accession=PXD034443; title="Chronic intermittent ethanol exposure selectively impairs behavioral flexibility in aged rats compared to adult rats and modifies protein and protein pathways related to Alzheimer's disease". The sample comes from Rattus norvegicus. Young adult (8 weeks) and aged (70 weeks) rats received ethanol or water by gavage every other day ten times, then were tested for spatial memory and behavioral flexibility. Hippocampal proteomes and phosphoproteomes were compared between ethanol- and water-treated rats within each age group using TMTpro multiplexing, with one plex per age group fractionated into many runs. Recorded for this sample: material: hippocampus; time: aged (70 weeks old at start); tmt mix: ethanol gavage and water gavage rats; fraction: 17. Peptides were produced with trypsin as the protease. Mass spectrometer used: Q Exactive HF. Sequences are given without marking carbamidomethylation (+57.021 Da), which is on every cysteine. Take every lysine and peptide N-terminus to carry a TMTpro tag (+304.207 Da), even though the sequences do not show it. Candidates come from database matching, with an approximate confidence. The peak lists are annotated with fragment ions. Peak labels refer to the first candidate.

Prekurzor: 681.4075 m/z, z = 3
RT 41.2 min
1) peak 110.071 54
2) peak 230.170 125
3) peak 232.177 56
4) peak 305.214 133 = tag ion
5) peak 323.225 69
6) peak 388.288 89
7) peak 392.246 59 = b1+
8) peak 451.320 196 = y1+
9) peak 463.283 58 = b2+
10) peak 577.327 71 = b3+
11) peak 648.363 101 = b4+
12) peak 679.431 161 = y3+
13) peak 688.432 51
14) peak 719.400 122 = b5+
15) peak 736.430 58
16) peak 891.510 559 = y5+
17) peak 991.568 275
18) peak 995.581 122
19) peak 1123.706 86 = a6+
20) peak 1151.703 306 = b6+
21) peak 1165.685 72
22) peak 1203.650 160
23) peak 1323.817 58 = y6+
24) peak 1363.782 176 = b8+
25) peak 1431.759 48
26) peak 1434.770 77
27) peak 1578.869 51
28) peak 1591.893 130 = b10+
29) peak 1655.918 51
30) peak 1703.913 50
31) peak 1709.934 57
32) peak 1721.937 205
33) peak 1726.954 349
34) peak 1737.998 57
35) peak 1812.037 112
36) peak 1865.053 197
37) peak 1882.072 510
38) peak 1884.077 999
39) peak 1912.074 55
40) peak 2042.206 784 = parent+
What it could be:
1. SANAAKPDLDK: confident, 99%
Mass error: +0.8 ppm; Share of listed intensity explained: 43%; From protein: Mitochondrial import receptor subunit TOM70 (Tomm70, Q75Q39); Position in protein: 346-356; Measured neutral mass: 2041.201 Da; Peptide ends: one end was not made by the enzyme; Residues the ladder does not order: P7-D8, L9-D10